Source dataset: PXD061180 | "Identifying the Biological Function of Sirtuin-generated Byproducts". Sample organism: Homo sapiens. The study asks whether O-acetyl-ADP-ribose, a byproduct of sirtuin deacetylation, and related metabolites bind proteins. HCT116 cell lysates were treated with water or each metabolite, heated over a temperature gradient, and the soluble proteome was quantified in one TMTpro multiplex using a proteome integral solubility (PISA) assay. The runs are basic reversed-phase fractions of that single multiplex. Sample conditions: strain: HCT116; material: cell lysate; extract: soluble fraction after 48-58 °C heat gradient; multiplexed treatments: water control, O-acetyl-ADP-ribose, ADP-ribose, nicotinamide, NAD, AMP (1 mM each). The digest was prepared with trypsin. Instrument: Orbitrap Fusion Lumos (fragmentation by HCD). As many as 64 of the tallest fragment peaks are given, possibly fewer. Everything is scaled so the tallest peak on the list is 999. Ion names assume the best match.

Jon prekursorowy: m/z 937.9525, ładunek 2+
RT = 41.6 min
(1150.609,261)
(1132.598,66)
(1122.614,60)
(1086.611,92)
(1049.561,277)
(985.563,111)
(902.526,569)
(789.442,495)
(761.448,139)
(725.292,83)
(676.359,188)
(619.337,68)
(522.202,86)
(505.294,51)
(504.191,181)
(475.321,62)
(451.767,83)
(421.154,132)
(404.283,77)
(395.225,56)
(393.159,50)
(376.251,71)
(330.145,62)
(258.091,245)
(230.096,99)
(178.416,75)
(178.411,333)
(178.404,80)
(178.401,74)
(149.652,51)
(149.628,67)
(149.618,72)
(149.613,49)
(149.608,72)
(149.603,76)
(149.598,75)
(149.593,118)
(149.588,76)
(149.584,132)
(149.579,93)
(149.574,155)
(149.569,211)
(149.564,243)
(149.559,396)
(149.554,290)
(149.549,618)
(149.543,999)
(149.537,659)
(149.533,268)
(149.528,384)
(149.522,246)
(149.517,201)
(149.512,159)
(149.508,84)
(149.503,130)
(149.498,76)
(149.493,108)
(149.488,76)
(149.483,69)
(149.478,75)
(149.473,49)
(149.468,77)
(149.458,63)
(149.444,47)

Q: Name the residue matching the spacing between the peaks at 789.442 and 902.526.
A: Gap of 113.084 observed, consistent with residue mass 113.084 for leucine or isoleucine (L/I).

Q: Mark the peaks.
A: b1 at 376.25, b2 at 505.29, b3 at 619.34, b4 at 676.36, y6 at 725.29, a5 at 761.45, b5 at 789.44, b6 at 902.53, b7-CH4SO at 985.56, b7 at 1049.56, b8-CH4SO at 1086.61, a8 at 1122.61, b8-H2O at 1132.60, b8 at 1150.61

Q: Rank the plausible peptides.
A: [+304.2071]-AENGLLM[+15.9949]TPC[+57.0215]YTAN
Confidence: 99%